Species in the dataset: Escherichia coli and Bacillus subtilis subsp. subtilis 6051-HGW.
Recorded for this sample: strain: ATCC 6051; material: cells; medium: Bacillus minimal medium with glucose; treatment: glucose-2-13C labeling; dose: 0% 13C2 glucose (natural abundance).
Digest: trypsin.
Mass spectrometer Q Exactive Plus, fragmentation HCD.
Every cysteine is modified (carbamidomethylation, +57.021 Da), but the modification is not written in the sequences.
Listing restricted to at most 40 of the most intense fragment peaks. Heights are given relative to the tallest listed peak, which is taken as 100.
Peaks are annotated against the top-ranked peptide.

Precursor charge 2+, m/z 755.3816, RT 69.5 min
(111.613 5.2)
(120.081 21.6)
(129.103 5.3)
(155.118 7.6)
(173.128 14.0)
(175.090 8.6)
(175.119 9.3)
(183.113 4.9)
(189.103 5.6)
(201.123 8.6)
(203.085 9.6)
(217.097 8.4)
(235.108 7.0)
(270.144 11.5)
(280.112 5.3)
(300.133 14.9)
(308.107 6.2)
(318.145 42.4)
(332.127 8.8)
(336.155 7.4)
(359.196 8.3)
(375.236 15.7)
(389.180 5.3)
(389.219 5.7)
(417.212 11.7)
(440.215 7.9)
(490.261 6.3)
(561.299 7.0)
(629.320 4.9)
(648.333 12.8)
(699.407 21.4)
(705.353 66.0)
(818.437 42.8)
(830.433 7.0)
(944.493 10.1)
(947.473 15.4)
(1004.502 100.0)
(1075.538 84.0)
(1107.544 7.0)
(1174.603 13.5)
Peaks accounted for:
175.119 → y1
375.236 → y3
490.261 → y4
561.299 → y5
648.333 → y6
705.353 → y7
818.437 → y8
947.473 → y9
1004.502 → y10
1075.538 → y11
1174.603 → y12
235.108 → b2
336.155 → b3
629.320 → y13-H2O 2+
217.097 → b2-H2O
318.145 → b3-H2O
417.212 → b4-H2O
173.128 → internal TV-CO
183.113 → internal TV-H2O
201.123 → internal TV
359.196 → internal STVA
120.081 → Imm-F
Candidate: FSTVAGELGSADTVR
Confidence: very strong, 99%
Alternative assignments: none found
PTMs: none | Chemical formula: C64H104N18O24 | Calculated mass: 1508.7471 Da | Mass error: +1.0 ppm | Share of listed intensity explained: 77% | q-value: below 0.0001 | From protein: Vegetative catalase (katA, P26901)
Further peaks fit a co-eluting peptide: MAEAYNMPVENIK [z=2] - b2 203.085, b3 332.127, y6 699.407, y8 944.493, y9 1107.544